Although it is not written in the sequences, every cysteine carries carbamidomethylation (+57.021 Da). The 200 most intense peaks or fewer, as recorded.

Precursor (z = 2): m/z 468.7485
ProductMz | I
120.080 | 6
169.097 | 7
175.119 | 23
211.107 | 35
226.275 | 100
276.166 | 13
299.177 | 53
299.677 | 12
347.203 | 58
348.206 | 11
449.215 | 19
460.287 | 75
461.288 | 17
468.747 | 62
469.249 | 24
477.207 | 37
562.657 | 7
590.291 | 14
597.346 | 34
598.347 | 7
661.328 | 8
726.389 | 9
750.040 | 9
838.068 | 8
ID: LN(-17.03)EHLATR (75%)
Fragment ions:
175.119  y1
276.166  y2
347.203  y3
460.287  y4
597.346  y5
299.177  y5++
726.389  y6
211.107  b2
477.207  b4
590.291  b5
661.328  b6
449.215  a4
468.747  precursor++
299.677  y5++ iso1
348.206  y3 iso1
461.288  y4 iso1
469.249  precursor++ iso1
598.347  y5 iso1

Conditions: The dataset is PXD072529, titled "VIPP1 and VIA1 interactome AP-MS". Species listed for the study: Synechocystis sp. PCC 6803 and Chlamydomonas reinhardtii. The peptides result from digestion with trypsin. Precursor fragmentation: HCD.